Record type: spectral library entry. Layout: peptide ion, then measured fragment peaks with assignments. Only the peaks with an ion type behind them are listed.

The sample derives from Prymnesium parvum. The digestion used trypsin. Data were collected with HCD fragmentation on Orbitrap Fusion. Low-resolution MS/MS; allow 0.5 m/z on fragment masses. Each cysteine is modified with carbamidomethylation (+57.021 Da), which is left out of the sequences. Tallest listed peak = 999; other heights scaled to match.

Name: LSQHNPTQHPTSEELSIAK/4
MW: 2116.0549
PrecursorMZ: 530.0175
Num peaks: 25
147.16 767 y(1)+
173.19 630 a(2)+
201.10 496 b(2)+
218.16 994 y(2)+
314.22 117 y(3)-NH3+
331.19 248 y(3)+
418.33 999 y(4)+
419.28 108 y(4)+ iso1
466.25 116 b(4)+
537.85 344 y(10)++
580.31 318 b(5)+
660.42 284 y(6)+
661.29 125 y(6)+ iso1
729.32 184 b(13)++
771.45 201 y(7)-H2O+
793.90 402 b(14)++
817.48 430 y(15)-H2O++
826.38 146 y(15)++
876.57 275 y(8)+
895.27 225 y(16)++
906.38 108 b(8)+
977.57 187 y(9)+
1043.52 162 b(9)+
1074.60 717 y(10)+
1075.52 133 y(10)+ iso1
Probability: 99%

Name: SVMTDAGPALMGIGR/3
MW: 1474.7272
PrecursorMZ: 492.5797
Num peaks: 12
159.08 945 a(2)+
169.08 628 b(2)-H2O+
173.15 683 y(3)++
175.13 686 y(1)+
187.18 799 b(2)+
215.13 999 y(2)-NH3+
345.20 389 y(3)+
380.21 358 b(8)++
402.20 593 y(4)+
533.26 910 y(5)+
646.46 377 y(6)+
871.41 272 y(9)+
Probability: 99%